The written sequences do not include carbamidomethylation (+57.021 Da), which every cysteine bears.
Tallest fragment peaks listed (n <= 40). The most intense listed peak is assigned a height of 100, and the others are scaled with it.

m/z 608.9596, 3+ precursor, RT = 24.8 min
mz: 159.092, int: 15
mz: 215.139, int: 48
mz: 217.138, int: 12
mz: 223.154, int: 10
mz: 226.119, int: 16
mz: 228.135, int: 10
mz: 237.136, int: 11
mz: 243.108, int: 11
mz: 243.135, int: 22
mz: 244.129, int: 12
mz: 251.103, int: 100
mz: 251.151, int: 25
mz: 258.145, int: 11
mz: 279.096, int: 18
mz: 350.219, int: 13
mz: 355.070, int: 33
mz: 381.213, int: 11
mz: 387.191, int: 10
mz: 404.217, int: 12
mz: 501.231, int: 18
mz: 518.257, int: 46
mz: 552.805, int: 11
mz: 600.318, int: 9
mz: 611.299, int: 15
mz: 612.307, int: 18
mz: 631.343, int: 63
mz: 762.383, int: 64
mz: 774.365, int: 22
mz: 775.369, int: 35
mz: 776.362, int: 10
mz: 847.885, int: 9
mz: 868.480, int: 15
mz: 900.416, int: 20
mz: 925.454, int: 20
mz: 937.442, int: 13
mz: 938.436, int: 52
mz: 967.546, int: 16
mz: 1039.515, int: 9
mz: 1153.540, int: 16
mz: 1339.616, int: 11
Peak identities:
- 404.217: y3 +QEK
- 518.257: y4 +N
- 631.343: y5 +I
- 762.383: y6 +M
- 925.454: y7 +Y
- 1153.540: y9 +NN
- 1339.616: y10 +W
- 243.135: b2 +IE
- 900.416: b7
- 775.369: b12++
- 258.145: y2-H2O
- 387.191: y3-NH3
- 501.231: y4-NH3
- 847.885: y13-NH3++
- 215.139: a2
- 228.135: int(IN)
- 243.108: int(NQ)
- 244.129: int(DK)
- 159.092: Imm-W
Candidate: IEDKWNNYMINQEK (very strong)
Modified residues: none
Theoretical neutral mass: 1823.8512 Da
Mass error: +3.1 ppm
Matched intensity: 51%
Bond coverage: 9 of 13
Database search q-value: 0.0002
Observed mass: 1823.857 Da
Residues the ladder does not order: I1-E2, D3-K4, E13-K14

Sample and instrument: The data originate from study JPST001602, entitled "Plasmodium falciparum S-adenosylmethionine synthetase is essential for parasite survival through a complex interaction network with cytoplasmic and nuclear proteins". The sample: organism: Plasmodium falciparum; strain: NF54; extract: streptavidin pull-down of biotinylated proteins; method: nanoLC-MS/MS Orbitrap Exploris 480 DDA positive mode. The protein sample was treated with trypsin for digestion. Fragmentation: HCD.